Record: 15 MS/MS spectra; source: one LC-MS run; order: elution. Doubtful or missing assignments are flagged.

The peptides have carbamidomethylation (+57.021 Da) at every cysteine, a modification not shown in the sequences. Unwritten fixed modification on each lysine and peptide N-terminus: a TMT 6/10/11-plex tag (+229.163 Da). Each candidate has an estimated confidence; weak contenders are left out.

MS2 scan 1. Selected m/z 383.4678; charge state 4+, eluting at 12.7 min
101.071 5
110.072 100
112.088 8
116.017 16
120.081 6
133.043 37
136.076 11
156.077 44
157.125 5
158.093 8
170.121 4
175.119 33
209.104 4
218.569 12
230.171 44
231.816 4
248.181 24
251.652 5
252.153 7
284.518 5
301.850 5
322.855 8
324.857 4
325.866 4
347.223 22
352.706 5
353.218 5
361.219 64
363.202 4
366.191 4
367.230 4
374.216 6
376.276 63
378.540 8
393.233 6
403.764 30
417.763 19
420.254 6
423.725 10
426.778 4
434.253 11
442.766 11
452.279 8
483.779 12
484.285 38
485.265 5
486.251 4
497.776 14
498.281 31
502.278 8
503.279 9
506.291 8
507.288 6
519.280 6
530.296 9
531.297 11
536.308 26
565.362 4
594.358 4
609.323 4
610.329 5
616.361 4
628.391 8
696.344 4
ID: TRPHLCCK picked at isotope +1 (0.90)
Cleavages seen: 4 of 7
Species: Rattus norvegicus
Stretches of unproven order: T1-H4
Peaks accounted for: 110.072 (H immonium); 361.219 (b4 2+); 376.276 (y1); 230.171 (tag ion); 133.043 (C(cam) immonium); 498.281 (b6 2+ isotope); 536.308 (y2); 417.763 (b5 2+); 497.776 (b6 2+); 112.088 (R-NH3 immonium); 519.280 (y2-NH3); 352.706 (b4-NH3 2+); 696.344 (y3)

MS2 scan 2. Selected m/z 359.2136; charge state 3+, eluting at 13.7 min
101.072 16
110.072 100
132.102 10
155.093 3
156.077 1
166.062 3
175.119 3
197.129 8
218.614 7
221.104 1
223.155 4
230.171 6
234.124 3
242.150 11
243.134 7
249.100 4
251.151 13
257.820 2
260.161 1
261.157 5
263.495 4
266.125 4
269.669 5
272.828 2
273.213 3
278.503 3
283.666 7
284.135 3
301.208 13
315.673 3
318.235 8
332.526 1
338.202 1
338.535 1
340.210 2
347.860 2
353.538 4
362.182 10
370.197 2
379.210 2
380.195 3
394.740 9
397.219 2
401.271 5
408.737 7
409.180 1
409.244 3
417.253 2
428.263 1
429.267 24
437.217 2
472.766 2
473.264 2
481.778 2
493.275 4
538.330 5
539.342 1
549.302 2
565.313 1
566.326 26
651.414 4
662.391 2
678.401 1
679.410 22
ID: AQHLHQL (0.99)
Precursor mass error: +4.9 ppm
Cleavages seen: 6 of 6
Species: Rattus norvegicus
Stretches of unproven order: none
Peaks accounted for: 110.072 (H immonium); 566.326 (b3); 429.267 (b2); 679.410 (b4); 101.072 (Q immonium); 301.208 (b1); 251.151 (int HL); 242.150 (y2-H2O); 132.102 (y1); 283.666 (b3 2+); 243.134 (y2-NH3); 408.737 (b5 2+); 230.171 (tag ion); 538.330 (a3); 401.271 (a2); 353.538 (precursor-NH3 3+); 223.155 (int HL-CO); 266.125 (int QH); 651.414 (a4); 493.275 (y4-NH3); 315.673 (y5-NH3 2+); 273.213 (a1); 380.195 (y3-NH3); 379.210 (y3-H2O); 397.219 (y3); 340.210 (b4 2+); 549.302 (b3-NH3); 472.766 (b6 2+); 260.161 (y2)

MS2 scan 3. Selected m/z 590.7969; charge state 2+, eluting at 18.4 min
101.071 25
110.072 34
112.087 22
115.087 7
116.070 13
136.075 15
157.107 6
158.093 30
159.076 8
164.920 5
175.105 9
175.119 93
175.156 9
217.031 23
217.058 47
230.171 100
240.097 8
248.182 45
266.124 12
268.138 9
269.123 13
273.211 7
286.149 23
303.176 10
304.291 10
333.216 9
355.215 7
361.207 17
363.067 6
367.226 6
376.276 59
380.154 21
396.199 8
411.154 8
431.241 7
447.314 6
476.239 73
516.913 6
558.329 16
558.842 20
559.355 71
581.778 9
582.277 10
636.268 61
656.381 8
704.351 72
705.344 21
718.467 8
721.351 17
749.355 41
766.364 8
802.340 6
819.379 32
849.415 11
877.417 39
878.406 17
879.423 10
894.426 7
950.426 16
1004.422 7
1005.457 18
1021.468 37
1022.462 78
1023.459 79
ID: MDCIQQR picked at isotope +1 (0.98)
Cleavages seen: 6 of 6
Species: Rattus norvegicus
Stretches of unproven order: none
Peaks accounted for: 230.171 (tag ion); 175.119 (y1); 476.239 (b2); 704.351 (y5); 636.268 (b3); 749.355 (b4); 877.417 (b5); 819.379 (y6); 158.093 (y1-NH3); 101.071 (Q immonium); 286.149 (y2-NH3); 112.087 (R-NH3 immonium); 1005.457 (b6); 361.207 (b1); 849.415 (a5); 582.277 (precursor-NH3 2+ isotope); 303.176 (y2); 333.216 (a1); 581.778 (precursor-NH3 2+); 431.241 (y3); 802.340 (y6-NH3); 157.107 (y1-H2O)

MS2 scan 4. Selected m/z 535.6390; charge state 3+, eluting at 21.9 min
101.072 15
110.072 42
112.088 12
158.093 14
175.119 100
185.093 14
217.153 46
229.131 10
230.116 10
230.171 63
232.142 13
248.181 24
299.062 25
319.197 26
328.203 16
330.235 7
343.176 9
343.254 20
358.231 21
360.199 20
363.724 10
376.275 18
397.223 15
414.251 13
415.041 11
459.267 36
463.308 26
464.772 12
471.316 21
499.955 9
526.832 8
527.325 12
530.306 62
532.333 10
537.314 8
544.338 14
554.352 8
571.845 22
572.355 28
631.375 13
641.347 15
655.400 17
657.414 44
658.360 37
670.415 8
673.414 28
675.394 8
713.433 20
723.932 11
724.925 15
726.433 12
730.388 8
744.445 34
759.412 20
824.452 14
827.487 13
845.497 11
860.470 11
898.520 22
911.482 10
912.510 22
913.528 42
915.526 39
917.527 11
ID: IQTTATTQAVQGR picked at isotope +1 (0.99)
Cleavages seen: 12 of 12
Species: Rattus norvegicus
Stretches of unproven order: none
Peaks accounted for: 175.119 (y1); 230.171 (tag ion); 530.306 (y5); 658.360 (y6); 459.267 (y4); 744.445 (b5); 572.355 (b3); 673.414 (b4); 471.316 (b2); 759.412 (y7); 360.199 (y3); 343.254 (b1); 655.400 (b4-H2O); 101.072 (Q immonium); 641.347 (y6-NH3); 158.093 (y1-NH3); 232.142 (y2); 827.487 (b6-H2O); 726.433 (b5-H2O); 112.088 (R-NH3 immonium); 845.497 (b6); 860.470 (y8); 343.176 (y3-NH3); 554.352 (b3-H2O)

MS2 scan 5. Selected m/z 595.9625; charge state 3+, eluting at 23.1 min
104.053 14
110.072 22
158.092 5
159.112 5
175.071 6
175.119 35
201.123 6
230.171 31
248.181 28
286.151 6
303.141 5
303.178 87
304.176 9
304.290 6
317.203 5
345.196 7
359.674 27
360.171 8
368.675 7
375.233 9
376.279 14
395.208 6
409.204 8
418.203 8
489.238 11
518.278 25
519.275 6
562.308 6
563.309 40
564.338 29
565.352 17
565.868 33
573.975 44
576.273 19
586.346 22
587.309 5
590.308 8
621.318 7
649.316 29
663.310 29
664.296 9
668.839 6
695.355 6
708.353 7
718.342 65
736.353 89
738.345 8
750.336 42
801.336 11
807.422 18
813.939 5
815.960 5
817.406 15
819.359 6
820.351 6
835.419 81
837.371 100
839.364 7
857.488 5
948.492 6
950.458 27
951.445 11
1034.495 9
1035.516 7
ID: SGSGMSVISSSSADQR picked at isotope +1 (0.99)
Cleavages seen: 13 of 15
Species: Rattus norvegicus
Stretches of unproven order: G2-G4
Peaks accounted for: 837.371 (y8); 736.353 (b6); 303.178 (y2); 835.419 (b7); 718.342 (b6-H2O); 750.336 (y7); 175.119 (y1); 230.171 (tag ion); 663.310 (y6); 649.316 (b5); 950.458 (y9); 518.278 (b4); 576.273 (y5); 807.422 (a7); 817.406 (b7-H2O); 104.053 (M immonium); 489.238 (y4); 418.203 (y3); 708.353 (a6); 1035.516 (b9); 201.123 (int IS); 286.151 (y2-NH3); 819.359 (y8-H2O); 820.351 (y8-NH3); 175.071 (int SS); 948.492 (b8); 317.203 (b1); 158.092 (y1-NH3)

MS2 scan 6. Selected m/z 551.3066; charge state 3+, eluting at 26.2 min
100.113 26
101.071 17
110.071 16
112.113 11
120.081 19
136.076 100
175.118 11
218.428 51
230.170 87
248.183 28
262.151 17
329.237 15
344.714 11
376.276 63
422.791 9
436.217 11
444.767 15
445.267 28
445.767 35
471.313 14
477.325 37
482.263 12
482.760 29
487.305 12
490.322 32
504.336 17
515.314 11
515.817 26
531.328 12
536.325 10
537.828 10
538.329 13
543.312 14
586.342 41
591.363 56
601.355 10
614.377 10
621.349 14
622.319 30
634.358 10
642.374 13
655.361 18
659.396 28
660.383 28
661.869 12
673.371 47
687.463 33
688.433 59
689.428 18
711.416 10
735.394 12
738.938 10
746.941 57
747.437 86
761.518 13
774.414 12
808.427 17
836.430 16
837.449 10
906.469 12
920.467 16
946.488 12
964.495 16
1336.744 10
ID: LQN[Deamidated]SYQPTNK (0.99)
Precursor mass error: -0.2 ppm
Cleavages seen: 8 of 9
Species: Rattus norvegicus
Stretches of unproven order: L1-Q2
Peaks accounted for: 136.076 (Y immonium); 230.170 (tag ion); 376.276 (y1); 591.363 (y3); 673.371 (b4); 586.342 (b3); 490.322 (y2); 655.361 (b4-H2O); 101.071 (Q immonium); 836.430 (b5); 964.495 (b6); 471.313 (b2); 946.488 (b6-H2O); 344.714 (y4 2+)

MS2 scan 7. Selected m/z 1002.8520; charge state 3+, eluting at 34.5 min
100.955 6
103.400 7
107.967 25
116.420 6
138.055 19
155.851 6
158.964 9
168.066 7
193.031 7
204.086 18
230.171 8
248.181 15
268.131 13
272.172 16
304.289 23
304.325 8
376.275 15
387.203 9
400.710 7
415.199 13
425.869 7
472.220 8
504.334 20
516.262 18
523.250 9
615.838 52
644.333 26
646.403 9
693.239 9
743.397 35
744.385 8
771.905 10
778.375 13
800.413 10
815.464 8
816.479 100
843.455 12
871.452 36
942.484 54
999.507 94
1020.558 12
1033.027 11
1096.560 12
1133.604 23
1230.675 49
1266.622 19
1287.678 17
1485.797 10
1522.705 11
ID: GNDGAVGAAGPP[Oxidation]GPTGPTGPP[Oxidation]GFP[Oxidation]GAAGAK (0.70)
Peaks accounted for: 816.479 (y7); 999.507 (b10); 942.484 (b9); 615.838 (y11 2+); 1230.675 (y11); 871.452 (b8); 743.397 (b6); 644.333 (b5); 1133.604 (y10); 504.334 (y3); 1266.622 (b13); 516.262 (b3); 1287.678 (y12); 376.275 (y1); 268.131 (int GPP[Oxidation]); 415.199 (int PP[Oxidation]GF); 1020.558 (y9); 843.455 (a8); 1096.560 (b11); 1033.027 (y21 2+); 800.413 (b7); 1485.797 (y14); 771.905 (y15 2+); 646.403 (y5); 523.250 (int PP[Oxidation]GPTG); 230.171 (tag ion)

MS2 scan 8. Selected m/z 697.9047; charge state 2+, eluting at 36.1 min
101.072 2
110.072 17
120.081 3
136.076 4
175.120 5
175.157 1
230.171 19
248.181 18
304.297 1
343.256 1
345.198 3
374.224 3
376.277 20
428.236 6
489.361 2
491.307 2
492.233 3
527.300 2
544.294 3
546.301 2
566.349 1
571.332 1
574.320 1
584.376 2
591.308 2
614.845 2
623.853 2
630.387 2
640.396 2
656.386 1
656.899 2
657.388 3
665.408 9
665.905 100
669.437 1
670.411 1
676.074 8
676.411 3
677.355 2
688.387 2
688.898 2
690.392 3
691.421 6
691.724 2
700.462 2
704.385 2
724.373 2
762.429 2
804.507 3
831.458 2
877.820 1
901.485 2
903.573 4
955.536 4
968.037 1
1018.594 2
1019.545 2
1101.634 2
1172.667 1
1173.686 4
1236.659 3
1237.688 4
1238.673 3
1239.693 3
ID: M[Oxidation]DVISIDK (0.85)
Precursor mass error: +4.0 ppm
Cleavages seen: 6 of 7
Stretches of unproven order: S5-I6
Peaks accounted for: 665.905 (precursor-CH4SO 2+); 376.277 (y1); 230.171 (tag ion); 691.421 (y4); 428.236 (b2-CH4SO); 955.536 (b7-CH4SO); 903.573 (y6); 804.507 (y5); 492.233 (b2); 688.898 (precursor-H2O 2+); 491.307 (y2); 1018.594 (y7); 1019.545 (b7); 591.308 (b3); 527.300 (b3-CH4SO); 704.385 (b4)

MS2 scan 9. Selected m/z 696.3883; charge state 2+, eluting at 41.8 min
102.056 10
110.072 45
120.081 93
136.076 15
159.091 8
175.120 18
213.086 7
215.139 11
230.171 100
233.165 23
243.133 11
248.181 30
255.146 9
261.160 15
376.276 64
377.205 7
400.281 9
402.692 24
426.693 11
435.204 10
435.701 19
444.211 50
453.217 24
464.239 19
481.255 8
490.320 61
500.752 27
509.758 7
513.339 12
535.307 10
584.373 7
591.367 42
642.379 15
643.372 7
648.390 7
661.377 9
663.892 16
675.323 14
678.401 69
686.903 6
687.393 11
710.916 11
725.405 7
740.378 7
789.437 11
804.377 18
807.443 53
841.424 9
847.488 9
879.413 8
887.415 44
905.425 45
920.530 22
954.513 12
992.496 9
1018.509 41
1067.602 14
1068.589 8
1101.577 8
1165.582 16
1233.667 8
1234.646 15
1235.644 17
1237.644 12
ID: GILGYNICPR (0.55)
Peaks accounted for: 230.171 (tag ion); 175.120 (y1); 136.076 (Y immonium); 687.393 (precursor-H2O 2+); 847.488 (b6); 255.146 (y2-NH3); 400.281 (b2); 992.496 (y8); 879.413 (y7)

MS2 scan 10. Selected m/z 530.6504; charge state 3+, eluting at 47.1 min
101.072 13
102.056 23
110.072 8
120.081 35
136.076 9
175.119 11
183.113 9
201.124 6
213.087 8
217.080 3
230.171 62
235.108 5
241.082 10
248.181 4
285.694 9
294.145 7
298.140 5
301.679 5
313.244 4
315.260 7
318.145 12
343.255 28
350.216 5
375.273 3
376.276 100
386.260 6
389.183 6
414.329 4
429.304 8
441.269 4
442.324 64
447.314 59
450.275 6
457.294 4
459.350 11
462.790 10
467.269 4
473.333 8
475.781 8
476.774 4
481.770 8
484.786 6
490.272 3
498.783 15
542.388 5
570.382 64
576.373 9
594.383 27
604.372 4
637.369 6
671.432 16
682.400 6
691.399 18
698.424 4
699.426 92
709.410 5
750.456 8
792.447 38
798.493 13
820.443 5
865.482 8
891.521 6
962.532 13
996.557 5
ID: LVQEVT[Dehydrated]DFAK (0.70) / LVQEVTD[Dehydrated]FAK (0.20)
Species: Rattus norvegicus
Peaks accounted for for the first candidate: 376.276 (y1); 699.426 (b4); 442.324 (b2); 570.382 (b3); 230.171 (tag ion); 447.314 (y2); 792.447 (y5); 120.081 (F immonium); 343.255 (b1); 594.383 (y3); 102.056 (E immonium); 691.399 (y4-H2O); 671.432 (a4); 101.072 (Q immonium); 798.493 (b5); 576.373 (y3-H2O); 183.113 (int VT[Dehydrated]); 429.304 (y2-H2O); 315.260 (a1); 682.400 (b4-NH3); 891.521 (y6); 298.140 (int VT[Dehydrated]D); 996.557 (b7); 709.410 (y4); 542.388 (a3); 414.329 (a2)

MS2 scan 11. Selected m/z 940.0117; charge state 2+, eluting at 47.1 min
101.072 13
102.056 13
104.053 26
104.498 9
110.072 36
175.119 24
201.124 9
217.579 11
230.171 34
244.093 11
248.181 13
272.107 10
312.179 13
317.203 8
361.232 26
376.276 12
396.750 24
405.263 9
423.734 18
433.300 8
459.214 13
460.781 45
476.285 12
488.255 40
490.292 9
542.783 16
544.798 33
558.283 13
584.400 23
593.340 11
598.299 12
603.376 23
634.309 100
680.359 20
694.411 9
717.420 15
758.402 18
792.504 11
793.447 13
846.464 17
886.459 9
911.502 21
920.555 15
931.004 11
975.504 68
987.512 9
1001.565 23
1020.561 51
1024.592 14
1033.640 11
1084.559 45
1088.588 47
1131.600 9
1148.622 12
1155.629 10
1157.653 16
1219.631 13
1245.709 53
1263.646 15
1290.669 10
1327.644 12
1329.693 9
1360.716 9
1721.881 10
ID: SMADPELLLSCGK (0.99)
Precursor mass error: +4.9 ppm
Cleavages seen: 6 of 12
Species: Rattus norvegicus
Stretches of unproven order: M2-D4, P5-L8, S10-C11
Peaks accounted for: 634.309 (b4); 1245.709 (y9); 230.171 (tag ion); 104.053 (M immonium); 680.359 (y4); 102.056 (E immonium); 793.447 (y5); 376.276 (y1); 931.004 (precursor-H2O 2+); 433.300 (y2); 317.203 (b1)

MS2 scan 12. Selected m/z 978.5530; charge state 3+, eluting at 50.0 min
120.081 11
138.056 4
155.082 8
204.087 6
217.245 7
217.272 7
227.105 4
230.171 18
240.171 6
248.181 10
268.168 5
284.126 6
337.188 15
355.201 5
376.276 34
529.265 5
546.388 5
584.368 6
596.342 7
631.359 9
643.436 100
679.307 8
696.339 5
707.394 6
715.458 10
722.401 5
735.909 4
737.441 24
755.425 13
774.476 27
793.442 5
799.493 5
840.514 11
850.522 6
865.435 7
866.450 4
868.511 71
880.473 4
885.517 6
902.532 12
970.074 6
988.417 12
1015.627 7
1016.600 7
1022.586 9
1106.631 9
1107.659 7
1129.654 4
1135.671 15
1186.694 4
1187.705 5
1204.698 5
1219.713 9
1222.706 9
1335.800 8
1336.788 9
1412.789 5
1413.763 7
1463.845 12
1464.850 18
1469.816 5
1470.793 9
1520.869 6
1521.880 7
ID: GPSIGGGLPGISIQGPEGNLQMPGIK picked at isotope +1 (0.99)
Cleavages seen: 17 of 25
Species: Rattus norvegicus
Stretches of unproven order: G1-I4, P9-G10, P16-E17, G24-I25
Peaks accounted for: 643.436 (y4); 868.511 (b8); 376.276 (y1); 774.476 (y5); 230.171 (tag ion); 1464.850 (b14 isotope); 1135.671 (b11); 755.425 (b7); 1463.845 (b14); 902.532 (y6); 840.514 (a8); 1022.586 (b10); 1222.706 (b12); 155.082 (int PG); 1335.800 (b13); 1015.627 (y7); 596.342 (int PGISIQ); 1521.880 (b15 isotope); 1520.869 (b15); 584.368 (b4); 284.126 (int GPE); 885.517 (y6-NH3); 1469.816 (y12); 546.388 (y3); 355.201 (int PSIG); 268.168 (int GLP); 1412.789 (y11); 1204.698 (b12-H2O); 1187.705 (y9 isotope); 227.105 (int PE); 1129.654 (y8); 1186.694 (y9)

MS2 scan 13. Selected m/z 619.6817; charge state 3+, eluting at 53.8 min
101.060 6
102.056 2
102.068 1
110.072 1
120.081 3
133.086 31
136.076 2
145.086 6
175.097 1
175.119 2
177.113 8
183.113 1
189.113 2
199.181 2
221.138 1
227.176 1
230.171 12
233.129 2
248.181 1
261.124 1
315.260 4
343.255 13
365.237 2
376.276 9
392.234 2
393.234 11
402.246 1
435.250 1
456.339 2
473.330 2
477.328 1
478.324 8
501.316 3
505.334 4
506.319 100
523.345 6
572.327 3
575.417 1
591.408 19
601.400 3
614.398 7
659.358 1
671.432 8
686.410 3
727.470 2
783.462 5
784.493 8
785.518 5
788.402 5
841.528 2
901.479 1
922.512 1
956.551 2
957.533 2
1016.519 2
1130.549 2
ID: NLN[Deamidated]SEIDNILVNLR (0.45) / N[Deamidated]LNSEIDNILVNLR (0.40)
Species: Rattus norvegicus
Peaks accounted for for the first candidate: 230.171 (tag ion); 614.398 (y5); 788.402 (b5); 501.316 (y4); 572.327 (b3); 1016.519 (b7); 956.551 (y8); 175.119 (y1); 102.056 (E immonium); 1130.549 (b8); 841.528 (y7); 402.246 (y3); 659.358 (b4); 901.479 (b6)

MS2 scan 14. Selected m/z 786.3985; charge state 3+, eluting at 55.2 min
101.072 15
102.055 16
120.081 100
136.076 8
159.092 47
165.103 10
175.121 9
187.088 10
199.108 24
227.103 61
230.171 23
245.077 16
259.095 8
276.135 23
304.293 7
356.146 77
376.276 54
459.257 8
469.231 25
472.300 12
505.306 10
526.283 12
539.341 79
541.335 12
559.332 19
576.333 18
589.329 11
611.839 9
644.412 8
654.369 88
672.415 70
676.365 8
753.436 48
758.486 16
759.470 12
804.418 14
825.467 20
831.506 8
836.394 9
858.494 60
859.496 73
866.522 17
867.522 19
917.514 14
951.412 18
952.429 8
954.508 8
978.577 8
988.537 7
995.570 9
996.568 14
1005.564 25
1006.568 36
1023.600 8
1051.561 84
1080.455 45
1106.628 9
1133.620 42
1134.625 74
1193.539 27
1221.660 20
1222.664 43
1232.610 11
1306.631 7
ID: IMDSCDELIPEYLNFIR (0.99)
Precursor mass error: +3.8 ppm
Cleavages seen: 10 of 16
Species: Rattus norvegicus
Stretches of unproven order: I1-D3, Y12-I16
Peaks accounted for: 120.081 (F immonium); 1051.561 (y8); 1080.455 (b7); 1193.539 (b8); 230.171 (tag ion); 825.467 (y6); 951.412 (b6); 102.055 (E immonium); 526.283 (y8 2+); 589.329 (b3); 175.121 (y1); 836.394 (b5); 676.365 (b4); 136.076 (Y immonium); 954.508 (y7); 1306.631 (b9)

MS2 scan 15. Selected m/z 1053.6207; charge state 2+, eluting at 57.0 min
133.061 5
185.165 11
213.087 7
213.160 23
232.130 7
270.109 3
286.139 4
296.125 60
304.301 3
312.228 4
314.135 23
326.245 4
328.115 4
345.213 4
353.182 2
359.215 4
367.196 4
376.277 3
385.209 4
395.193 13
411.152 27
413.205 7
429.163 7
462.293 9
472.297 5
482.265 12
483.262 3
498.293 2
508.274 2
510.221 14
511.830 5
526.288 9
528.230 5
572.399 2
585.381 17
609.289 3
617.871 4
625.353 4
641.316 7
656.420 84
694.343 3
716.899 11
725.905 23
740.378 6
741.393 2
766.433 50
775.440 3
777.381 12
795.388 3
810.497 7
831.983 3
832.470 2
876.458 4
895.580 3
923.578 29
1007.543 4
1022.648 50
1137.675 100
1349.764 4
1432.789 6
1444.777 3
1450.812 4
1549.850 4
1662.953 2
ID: ELLAPGIVDPDTVLVLVN (0.99)
Precursor mass error: +3.9 ppm
Cleavages seen: 14 of 17
Species: Rattus norvegicus
Stretches of unproven order: P5-G6, P10-D11, V13-L14
Peaks accounted for: 1137.675 (b9); 656.420 (b4); 296.125 (int PDT-H2O); 1022.648 (b8); 923.578 (b7); 213.160 (int IV); 314.135 (int PDT); 585.381 (b3); 482.265 (int PGIVD); 185.165 (int IV-CO); 526.288 (int PDTVL); 413.205 (int PDTV); 429.163 (int DPDT); 232.130 (y2); 810.497 (b6); 213.087 (int DP); 1432.789 (b12-H2O); 133.061 (y1); 472.297 (b2); 326.245 (int LVL); 1349.764 (b11); 1450.812 (b12); 345.213 (y3); 312.228 (int VLV); 625.353 (int PDTVLV); 328.115 (int DPD); 385.209 (int GIVD); 359.215 (b1); 895.580 (a7); 1662.953 (b14)

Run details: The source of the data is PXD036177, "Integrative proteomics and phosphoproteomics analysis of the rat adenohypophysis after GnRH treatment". The origin of the sample is Rattus norvegicus. Conditions of this sample: material: adenohypophysis; multiplexed conditions: negative control and GnRH (gonadorelin) treated. Proteins were subjected to digestion with trypsin. Note that the data were acquired on Q Exactive HF with HCD fragmentation.